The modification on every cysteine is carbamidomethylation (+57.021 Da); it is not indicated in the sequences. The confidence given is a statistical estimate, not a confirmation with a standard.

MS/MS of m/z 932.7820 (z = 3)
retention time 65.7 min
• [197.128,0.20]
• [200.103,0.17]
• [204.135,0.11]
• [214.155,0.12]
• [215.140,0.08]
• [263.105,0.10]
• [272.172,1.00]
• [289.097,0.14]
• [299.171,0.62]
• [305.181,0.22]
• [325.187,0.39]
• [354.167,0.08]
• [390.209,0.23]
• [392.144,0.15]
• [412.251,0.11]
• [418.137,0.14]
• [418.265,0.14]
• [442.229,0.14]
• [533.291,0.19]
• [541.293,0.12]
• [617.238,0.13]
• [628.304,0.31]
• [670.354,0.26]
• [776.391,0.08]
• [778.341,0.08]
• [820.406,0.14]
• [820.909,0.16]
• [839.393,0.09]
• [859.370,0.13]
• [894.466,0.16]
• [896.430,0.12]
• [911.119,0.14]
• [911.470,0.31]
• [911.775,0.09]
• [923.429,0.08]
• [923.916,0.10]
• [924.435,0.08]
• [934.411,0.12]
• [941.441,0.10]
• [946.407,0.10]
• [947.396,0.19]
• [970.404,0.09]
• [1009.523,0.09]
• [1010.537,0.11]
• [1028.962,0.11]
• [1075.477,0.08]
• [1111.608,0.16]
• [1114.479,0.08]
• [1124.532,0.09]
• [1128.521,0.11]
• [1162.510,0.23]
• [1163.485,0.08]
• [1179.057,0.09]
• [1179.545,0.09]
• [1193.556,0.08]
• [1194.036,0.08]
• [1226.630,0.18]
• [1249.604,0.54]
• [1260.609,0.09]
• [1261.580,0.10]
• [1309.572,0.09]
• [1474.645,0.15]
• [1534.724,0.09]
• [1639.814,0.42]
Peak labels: y2 (204.135), b3 (299.171), y3 (305.181), b4 (412.251), int CQE (418.137), y4 (418.265), int AQLE (442.229), y5 (533.291), b5 (541.293), y6 (670.354), y14^2 (820.406), y14^2 13C (820.909), y8-NH3 (894.466), b16-H2O^2 (934.411), y17^2 (1028.962), y10 (1111.608), y19^2 (1128.521), y11 (1226.630), y21^2 (1249.604), y14 (1639.814)
Matches:
* VAQLEAQCQEPCK(+27.99)DTVQIHDITGK | 0.85
Formula: C116H190N34O42S2; Calculated monoisotopic mass: 2795.3218 Da; Precursor mass error: +0.8 ppm; Bonds covered: 12 of 23; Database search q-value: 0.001; Source protein: Fibrinogen gamma chain (FGG, P02679); Residues: 154-177; Precursor neutral mass: 2795.324 Da

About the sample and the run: Sample: Homo sapiens. Sample details: material: wound fluid; clinical group: fingertip amputation wound; treatment: silicone finger cap. Enzyme: trypsin. Measured on Q Exactive HF.